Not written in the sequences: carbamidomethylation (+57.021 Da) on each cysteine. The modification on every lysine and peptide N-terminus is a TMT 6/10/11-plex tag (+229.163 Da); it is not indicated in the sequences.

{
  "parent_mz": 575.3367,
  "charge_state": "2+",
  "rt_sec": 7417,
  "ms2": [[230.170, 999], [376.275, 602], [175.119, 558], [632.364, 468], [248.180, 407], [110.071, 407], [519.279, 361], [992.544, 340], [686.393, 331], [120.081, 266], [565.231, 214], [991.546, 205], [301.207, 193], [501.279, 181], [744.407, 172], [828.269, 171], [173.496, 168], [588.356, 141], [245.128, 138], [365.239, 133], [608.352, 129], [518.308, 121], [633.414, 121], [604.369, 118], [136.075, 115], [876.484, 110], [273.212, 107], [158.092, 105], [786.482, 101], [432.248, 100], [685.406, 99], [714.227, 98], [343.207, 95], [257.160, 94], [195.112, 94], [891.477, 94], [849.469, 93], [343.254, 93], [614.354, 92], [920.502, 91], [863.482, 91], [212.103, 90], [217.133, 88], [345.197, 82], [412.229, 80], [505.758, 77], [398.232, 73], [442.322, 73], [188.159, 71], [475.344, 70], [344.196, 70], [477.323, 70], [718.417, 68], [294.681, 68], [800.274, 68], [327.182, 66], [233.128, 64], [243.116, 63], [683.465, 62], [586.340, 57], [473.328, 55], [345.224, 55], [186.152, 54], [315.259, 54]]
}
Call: AMSIPFVR [very high]
Formula: C50[13C]4H89N12[15N]O12S; Monoisotopic mass: 1148.6579 Da; Intensity explained: 40%; Backbone bonds with an ion: 6 of 7; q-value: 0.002; Observed mass: 1148.659 Da; Cleavage: one end was not made by the enzyme
Peak identities:
230.170 whole tag
175.119 y1
632.364 b4
519.279 b3
120.081 immonium F
301.207 b1
501.279 y4-NH3
518.308 y4
604.369 a4
876.484 b6
273.212 a1
158.092 y1-NH3
432.248 b2
257.160 y2-NH3
849.469 y7
614.354 b4-H2O
344.196 int PFV
718.417 y6

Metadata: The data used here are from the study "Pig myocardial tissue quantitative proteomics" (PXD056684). Sample organism: Sus scrofa domesticus. Sample conditions: strain: Large White; material: myocardial tissue. Peptides were produced with trypsin as the protease. Acquisition details: instrument Orbitrap Fusion, fragmentation HCD.